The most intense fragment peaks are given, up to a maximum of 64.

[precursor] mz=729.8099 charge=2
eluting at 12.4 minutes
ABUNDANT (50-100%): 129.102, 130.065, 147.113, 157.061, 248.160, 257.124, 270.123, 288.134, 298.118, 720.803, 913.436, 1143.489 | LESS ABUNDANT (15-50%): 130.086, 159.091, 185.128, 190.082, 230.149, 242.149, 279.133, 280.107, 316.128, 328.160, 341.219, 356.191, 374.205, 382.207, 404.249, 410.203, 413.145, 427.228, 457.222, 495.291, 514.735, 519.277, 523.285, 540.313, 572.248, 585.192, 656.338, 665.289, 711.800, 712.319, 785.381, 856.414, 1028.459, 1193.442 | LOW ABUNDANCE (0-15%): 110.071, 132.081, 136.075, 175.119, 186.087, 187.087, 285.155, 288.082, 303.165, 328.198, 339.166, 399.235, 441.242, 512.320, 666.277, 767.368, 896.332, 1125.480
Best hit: EWDDGAEHDGVTK, probability 0.99
Elemental formula: C61H87N17O25 | Share of listed intensity explained: 56% | Cleavages seen: 11 of 12 | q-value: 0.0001 | Observed mass: 1457.605 Da | Stretches of unproven order: G10-V11
Peaks accounted for:
  110.071 Imm-H
  129.102 y1-H2O
  130.086 y1-NH3
  147.113 y1
  159.091 Imm-W
  230.149 y2-H2O
  248.160 y2
  288.082 internal DDG
  288.134 a2
  298.118 b2-H2O
  316.128 b2
  404.249 y4
  413.145 b3-H2O
  457.222 y9²⁺
  514.735 y10²⁺
  519.277 y5
  572.248 y11²⁺
  585.192 b5-H2O
  656.338 y6
  665.289 y12²⁺
  720.803 parent-H2O²⁺
  767.368 y7-H2O
  785.381 y7
  856.414 y8
  913.436 y9
  1028.459 y10
  1125.480 y11-H2O
  1143.489 y11
  1193.442 b11-H2O

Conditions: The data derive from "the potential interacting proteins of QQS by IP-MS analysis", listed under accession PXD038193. In terms of species, the sample is from Arabidopsis thaliana. The sample: material: anthers; time: flower stage 12-15; genotype: QQS overexpression (35S:QQS-GFP); extract: anti-GFP immunoprecipitation. Protease used: trypsin. Instrument and fragmentation method: LTQ, HCD.